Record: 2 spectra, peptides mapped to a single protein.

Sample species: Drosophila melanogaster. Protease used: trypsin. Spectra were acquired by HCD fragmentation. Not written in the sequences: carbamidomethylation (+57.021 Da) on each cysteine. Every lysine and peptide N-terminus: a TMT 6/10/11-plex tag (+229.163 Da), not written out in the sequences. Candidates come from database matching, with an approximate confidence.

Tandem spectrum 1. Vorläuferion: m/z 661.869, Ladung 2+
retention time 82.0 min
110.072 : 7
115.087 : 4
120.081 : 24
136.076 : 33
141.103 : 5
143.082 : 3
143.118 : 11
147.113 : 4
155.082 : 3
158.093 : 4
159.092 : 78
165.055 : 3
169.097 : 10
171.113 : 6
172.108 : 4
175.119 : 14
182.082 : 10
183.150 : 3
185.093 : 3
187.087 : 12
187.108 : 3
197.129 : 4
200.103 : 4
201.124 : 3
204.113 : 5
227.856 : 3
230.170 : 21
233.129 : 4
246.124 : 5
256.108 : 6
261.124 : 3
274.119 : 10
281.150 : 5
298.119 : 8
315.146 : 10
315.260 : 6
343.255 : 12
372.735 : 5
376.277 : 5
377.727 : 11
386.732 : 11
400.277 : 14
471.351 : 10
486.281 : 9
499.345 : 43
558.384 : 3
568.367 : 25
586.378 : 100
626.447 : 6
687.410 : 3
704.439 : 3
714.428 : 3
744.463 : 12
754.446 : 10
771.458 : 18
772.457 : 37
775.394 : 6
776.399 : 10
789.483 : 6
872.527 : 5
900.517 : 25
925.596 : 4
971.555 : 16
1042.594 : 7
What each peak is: 586.378 b4, 159.092 imm W, 499.345 b3, 772.457 b5, 136.076 imm Y, 568.367 b4-H2O, 900.517 b6, 230.170 cleaved tag, 971.555 b7, 400.277 b2, 744.463 a5, 343.255 b1, 143.118 AV-CO internal, 182.082 y1, 471.351 a3, 315.146 WQ internal, 754.446 b5-H2O, 169.097 VS-H2O internal, 274.119 SW internal, 1042.594 b8, 256.108 SW-H2O internal, 171.113 AV internal, 315.260 a1, 281.150 y2, 872.527 a6, 246.124 SW-CO internal, 200.103 QA internal, 115.087 AA-CO internal, 172.108 QA-CO internal, 187.108 VS internal, 558.384 a4, 143.082 AA internal
Top candidate: LGVSWQAAVY - near certain, 99%

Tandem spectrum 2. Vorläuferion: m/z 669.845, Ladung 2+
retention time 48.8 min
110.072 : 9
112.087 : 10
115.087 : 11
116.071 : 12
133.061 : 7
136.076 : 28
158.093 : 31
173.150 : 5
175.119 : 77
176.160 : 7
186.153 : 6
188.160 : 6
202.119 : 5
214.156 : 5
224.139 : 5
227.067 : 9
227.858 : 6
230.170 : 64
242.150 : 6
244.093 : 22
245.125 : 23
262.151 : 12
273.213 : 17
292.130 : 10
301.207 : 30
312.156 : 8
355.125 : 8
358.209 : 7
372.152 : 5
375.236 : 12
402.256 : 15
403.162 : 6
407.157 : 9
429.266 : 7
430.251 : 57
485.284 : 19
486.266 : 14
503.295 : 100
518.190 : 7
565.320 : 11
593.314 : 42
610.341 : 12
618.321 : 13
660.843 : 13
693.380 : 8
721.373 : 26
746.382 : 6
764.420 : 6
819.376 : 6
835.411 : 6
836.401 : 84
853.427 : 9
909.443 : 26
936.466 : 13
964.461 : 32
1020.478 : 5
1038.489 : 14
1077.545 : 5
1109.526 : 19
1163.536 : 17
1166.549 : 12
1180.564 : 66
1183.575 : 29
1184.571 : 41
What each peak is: 503.295 y4, 836.401 b5, 175.119 y1, 230.170 cleaved tag, 430.251 b2, 593.314 b3, 964.461 b6, 158.093 y1-NH3, 301.207 b1, 136.076 imm Y, 909.443 y7, 721.373 b4, 245.125 y2-NH3, 244.093 QD internal, 485.284 y4-H2O, 273.213 a1, 402.256 a2, 486.266 y4-NH3, 1038.489 y8, 618.321 y5, 660.843 prec-H2O++, 936.466 a6, 262.151 y2, 375.236 y3, 565.320 a3, 292.130 YQ internal, 112.087 imm R-NH3, 407.157 YQD internal, 693.380 a4, 358.209 y3-NH3, 746.382 y6, 242.150 QL internal, 819.376 b5-NH3, 372.152 QDQ internal, 214.156 QL-CO internal, 1077.545 b7, 1020.478 y8-H2O
Top candidate: AQ[Deamidated]YQDQLSR - near certain, 99%

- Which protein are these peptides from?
  ATPase family AAA domain-containing protein 3A homolog (bor, Q9VEX6).

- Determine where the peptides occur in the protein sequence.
  AQYQDQLSR (136-144), LGVSWQAAVY (539-548).

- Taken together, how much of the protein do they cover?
  19 of 604 residues; coverage 3%.